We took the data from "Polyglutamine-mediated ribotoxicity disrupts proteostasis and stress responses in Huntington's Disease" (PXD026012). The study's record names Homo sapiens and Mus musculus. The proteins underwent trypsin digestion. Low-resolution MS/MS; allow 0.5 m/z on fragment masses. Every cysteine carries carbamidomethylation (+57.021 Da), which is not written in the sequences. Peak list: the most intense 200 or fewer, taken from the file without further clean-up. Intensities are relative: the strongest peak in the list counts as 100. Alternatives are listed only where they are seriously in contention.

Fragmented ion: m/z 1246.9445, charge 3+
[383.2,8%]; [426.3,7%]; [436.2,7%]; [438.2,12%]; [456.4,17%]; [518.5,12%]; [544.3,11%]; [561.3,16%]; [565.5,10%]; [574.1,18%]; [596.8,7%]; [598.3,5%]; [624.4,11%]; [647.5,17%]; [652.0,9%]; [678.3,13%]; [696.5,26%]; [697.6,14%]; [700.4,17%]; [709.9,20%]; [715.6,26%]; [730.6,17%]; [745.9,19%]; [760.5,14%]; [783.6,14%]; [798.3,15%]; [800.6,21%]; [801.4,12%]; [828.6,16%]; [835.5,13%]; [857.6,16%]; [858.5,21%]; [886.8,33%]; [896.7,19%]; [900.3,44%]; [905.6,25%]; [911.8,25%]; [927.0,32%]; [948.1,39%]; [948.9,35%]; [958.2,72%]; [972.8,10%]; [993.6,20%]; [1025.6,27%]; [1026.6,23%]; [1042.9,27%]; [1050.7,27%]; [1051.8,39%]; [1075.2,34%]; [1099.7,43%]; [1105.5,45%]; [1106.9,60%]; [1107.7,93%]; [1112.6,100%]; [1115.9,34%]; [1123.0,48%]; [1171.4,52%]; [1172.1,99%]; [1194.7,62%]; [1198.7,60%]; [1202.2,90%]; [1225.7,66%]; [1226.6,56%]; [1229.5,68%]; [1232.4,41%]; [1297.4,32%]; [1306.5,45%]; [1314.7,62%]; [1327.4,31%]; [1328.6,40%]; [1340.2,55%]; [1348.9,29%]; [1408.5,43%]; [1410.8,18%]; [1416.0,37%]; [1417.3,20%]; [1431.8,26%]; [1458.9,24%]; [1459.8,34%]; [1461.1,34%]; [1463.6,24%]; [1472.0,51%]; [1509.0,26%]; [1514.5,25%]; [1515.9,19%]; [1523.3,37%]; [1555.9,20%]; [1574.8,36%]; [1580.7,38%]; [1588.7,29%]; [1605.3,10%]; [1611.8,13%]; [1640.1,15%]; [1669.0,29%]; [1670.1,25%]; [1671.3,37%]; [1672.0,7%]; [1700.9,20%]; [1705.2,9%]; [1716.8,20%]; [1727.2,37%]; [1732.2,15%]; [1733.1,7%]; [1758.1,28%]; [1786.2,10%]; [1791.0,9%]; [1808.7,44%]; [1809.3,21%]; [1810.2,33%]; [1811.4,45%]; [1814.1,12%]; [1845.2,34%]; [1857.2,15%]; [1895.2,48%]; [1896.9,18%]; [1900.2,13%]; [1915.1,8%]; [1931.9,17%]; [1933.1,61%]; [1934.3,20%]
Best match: IIGDGTRDPCLPYSWISPTTGIIISDLTM[Oxidation]EMNR - 45% / IIGDGTRDPCLPYSWISPTTGIIISDLTMEM[Oxidation]NR - 40%
Positional isomers that this scan does not fully resolve.
Protein's organism: Homo sapiens
Observed mass: 3737.812 Da
Annotation (first sequence): 696.5 y5 | 1025.6 y8 | 1112.6 y9 | 1225.7 y10 | 1509.0 y13 | 1895.2 y17 | 948.1 y17^2 | 1671.3 y29^2 | 456.4 b5 | 828.6 b8 | 1198.7 b11 | 1458.9 b13 | 1845.2 b16 | 1931.9 b17 | 1472.0 b27^2 | 678.3 y5-18 | 1915.1 b17-17 | 1348.9 b25-18^2 | 697.6 y5+i | 1226.6 y10+i